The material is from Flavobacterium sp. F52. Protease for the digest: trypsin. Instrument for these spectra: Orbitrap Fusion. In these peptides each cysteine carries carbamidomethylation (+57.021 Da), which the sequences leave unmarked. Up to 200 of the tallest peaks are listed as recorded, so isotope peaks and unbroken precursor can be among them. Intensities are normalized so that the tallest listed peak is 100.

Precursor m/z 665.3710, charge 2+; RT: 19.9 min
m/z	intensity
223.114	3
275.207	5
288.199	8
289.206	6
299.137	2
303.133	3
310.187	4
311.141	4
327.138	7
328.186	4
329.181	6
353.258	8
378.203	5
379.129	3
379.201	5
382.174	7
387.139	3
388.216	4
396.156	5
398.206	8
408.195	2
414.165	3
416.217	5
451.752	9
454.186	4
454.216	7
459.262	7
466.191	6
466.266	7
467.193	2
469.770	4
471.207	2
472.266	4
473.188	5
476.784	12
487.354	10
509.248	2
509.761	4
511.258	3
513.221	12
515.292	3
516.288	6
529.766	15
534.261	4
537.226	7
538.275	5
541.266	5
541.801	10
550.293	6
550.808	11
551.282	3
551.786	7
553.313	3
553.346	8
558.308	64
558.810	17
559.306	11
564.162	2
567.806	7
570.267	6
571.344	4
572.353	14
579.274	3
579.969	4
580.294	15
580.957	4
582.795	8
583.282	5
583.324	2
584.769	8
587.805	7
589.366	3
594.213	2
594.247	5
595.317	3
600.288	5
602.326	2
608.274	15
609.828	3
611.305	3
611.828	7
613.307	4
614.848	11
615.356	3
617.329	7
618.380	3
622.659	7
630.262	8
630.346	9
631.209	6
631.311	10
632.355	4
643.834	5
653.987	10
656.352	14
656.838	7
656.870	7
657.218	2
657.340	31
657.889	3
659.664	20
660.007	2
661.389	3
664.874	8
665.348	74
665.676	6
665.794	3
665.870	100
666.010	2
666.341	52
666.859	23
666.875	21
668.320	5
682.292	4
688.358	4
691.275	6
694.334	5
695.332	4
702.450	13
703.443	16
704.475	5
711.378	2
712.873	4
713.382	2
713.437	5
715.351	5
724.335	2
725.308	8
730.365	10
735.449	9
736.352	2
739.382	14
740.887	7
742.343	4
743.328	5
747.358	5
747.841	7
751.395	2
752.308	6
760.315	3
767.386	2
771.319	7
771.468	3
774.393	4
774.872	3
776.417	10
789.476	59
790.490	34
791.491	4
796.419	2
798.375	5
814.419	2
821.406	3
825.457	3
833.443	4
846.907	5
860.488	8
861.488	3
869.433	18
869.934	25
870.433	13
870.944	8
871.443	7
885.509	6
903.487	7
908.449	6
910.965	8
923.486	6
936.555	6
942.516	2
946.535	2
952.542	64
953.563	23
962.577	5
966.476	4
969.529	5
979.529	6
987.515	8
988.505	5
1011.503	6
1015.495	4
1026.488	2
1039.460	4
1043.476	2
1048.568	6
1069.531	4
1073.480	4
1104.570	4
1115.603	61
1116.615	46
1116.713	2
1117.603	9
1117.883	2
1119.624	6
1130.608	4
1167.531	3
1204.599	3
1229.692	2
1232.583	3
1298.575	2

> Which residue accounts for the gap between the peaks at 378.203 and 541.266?
The gap is 163.063, which matches tyrosine (Y), residue mass 163.063.

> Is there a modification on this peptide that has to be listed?
No reportable modification.

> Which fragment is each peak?
ion	m/z
y2	275.207
y4	487.354
y6	702.450
y7	789.476
y8	952.542
y9	1115.603
y9^2	558.308
y10^2	614.848
b3	378.203
b4	541.266
y7-18	771.468
int(TNI)	329.181
int(YYS-18)	396.156
int(YYS)	414.165
int(YSTN)	466.191
int(YSTN) M+1	467.193
y9^2 M+1	558.810
y10^2 M+1	615.356
y9 M+1	1116.615

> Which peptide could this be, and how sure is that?
  TIYYSTNIVKK (prob. 99%)